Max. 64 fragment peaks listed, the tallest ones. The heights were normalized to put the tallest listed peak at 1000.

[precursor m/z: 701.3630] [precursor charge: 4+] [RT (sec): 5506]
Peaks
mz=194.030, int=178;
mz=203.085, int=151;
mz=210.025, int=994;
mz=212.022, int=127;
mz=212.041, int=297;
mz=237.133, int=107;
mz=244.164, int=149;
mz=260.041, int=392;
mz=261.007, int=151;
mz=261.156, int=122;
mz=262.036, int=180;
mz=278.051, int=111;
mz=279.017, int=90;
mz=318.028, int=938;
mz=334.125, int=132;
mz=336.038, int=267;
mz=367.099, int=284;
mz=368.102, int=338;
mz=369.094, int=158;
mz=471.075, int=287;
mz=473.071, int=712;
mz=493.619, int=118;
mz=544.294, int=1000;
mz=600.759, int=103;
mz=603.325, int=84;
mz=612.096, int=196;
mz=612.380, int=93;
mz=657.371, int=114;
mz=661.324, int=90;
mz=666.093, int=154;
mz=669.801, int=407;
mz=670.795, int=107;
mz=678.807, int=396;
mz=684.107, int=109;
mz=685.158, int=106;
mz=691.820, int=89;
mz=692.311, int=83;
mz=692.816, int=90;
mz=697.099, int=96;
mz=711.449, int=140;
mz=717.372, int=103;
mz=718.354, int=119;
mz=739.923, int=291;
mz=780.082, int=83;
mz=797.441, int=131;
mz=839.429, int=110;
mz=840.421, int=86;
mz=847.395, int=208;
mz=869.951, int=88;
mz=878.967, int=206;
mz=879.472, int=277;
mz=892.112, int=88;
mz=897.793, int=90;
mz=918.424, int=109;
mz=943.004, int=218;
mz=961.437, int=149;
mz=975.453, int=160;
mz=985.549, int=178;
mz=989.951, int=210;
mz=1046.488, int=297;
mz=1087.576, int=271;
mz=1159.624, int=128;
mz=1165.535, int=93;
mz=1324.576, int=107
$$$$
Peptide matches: {"IFRDGEEAGAYDGPRTADGIVSHLKK": "90%"}
Mods: none | Chemical formula: C122H192N36O40 | Theoretical neutral mass: 2801.4097 Da | Error: +4.7 ppm | Cleavages seen: 12 of 25 | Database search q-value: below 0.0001 | Measured neutral mass: 2801.423 Da
Peak identities: 612.380 y5 | 711.449 y6 | 739.923 y14++ | 493.619 y14+++ | 797.441 y15++ | 878.967 y16++ | 943.004 y18++ | 261.156 b2 | 718.354 b6 | 847.395 b7 | 918.424 b8 | 975.453 b9 | 1046.488 b10 | 1324.576 b12 | 961.437 b18++ | 989.951 b19++ | 869.951 y16-H2O++ | 697.099 precursor-NH3++++ | 879.472 y16++ M+1

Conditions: The study's record names Homo sapiens and Mus musculus. The protein sample was treated with trypsin for digestion. Instrument: Q Exactive.